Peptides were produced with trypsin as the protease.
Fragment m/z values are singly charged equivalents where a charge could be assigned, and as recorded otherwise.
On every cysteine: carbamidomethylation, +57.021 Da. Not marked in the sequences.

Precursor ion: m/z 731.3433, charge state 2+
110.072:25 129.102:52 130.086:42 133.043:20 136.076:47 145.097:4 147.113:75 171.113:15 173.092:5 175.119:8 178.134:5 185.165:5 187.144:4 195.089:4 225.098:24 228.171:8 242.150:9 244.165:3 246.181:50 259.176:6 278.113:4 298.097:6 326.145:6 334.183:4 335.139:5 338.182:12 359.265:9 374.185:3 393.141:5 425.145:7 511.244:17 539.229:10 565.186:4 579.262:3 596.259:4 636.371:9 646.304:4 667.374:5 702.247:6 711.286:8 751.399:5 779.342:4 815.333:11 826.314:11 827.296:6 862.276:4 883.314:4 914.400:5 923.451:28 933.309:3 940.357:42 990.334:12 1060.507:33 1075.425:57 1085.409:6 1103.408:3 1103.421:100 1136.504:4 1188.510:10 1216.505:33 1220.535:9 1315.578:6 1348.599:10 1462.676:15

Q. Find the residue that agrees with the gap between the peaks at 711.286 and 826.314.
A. Spacing 115.028 -> aspartate (D), residue mass 115.027.

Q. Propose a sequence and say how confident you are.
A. LGACHGDDGGYIVK
Confidence: very high, 99%

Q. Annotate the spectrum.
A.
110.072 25 H immonium
129.102 52 y1-H2O
130.086 42 y1-NH3
133.043 20 C(cam) immonium
136.076 47 Y immonium
145.097 4 none
147.113 75 y1
171.113 15 b2
173.092 5 none
175.119 8 none
178.134 5 none
185.165 5 none
187.144 4 none
195.089 4 internal-HG
225.098 24 none
228.171 8 y2-H2O
242.150 9 b3
244.165 3 none
246.181 50 y2
259.176 6 none
278.113 4 internal-GGY
298.097 6 internal-CH
326.145 6 none
334.183 4 none
335.139 5 none
338.182 12 none
359.265 9 y3
374.185 3 none
393.141 5 internal-DGGY
425.145 7 internal-HGDD
511.244 17 none
539.229 10 none
565.186 4 none
579.262 3 none
596.259 4 b6
636.371 9 y6
646.304 4 none
667.374 5 none
702.247 6 none
711.286 8 b7
751.399 5 y7
779.342 4 none
815.333 11 none
826.314 11 b8
827.296 6 none
862.276 4 none
883.314 4 none
914.400 5 none
923.451 28 y9
933.309 3 none
940.357 42 b10
990.334 12 none
1060.507 33 y10
1075.425 57 a11
1085.409 6 b11-H2O
1103.408 3 none
1103.421 100 b11
1136.504 4 none
1188.510 10 a12
1216.505 33 b12
1220.535 9 y11
1315.578 6 b13
1348.599 10 y13
1462.676 15 none

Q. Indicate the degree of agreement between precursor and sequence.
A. The calculated m/z comes out at 731.3432, for an error of +0.2 ppm.

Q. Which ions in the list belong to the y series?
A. y1, y2, y3, y6, y7, y9, y10, y11 and y13.

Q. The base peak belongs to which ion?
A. The signal at m/z 1103.421 is annotated b11: the first 11 residues (LGACHGDDGGY), charge 1+.